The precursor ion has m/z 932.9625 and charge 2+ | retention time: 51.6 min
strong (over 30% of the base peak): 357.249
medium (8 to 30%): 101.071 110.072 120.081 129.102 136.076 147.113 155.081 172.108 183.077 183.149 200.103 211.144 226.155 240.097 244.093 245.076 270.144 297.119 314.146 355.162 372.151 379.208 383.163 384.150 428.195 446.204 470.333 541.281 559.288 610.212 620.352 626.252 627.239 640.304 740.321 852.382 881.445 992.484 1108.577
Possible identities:
* QANSQDLVQLQHLQQD - fairly high, 90%
Modifications: none
Chemical formula: C77H125N25O29
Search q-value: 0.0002
Specificity: one end was not made by the enzyme
Peak assignments: 640.30 (y5) | 627.24 (b6-NH3) | 101.07 (a1) | 297.12 (b3-NH3) | 200.10 (b2) | 992.48 (y8-NH3) | 110.07 (immonium H) | 379.21 (internal-LQH) | 244.09 (y2-H2O) | 384.15 (b4-NH3) | 626.25 (b6-H2O) | 172.11 (a2) | 314.15 (b3) | 372.15 (y3-H2O) | 183.08 (b2-NH3) | 383.16 (b4-H2O) | 881.45 (y7) | 1108.58 (y9) | 245.08 (y2-NH3) | 740.32 (b7-NH3)

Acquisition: The biological source of the sample is Drosophila melanogaster. The proteins had been digested by trypsin. These are HCD spectra acquired on Q Exactive.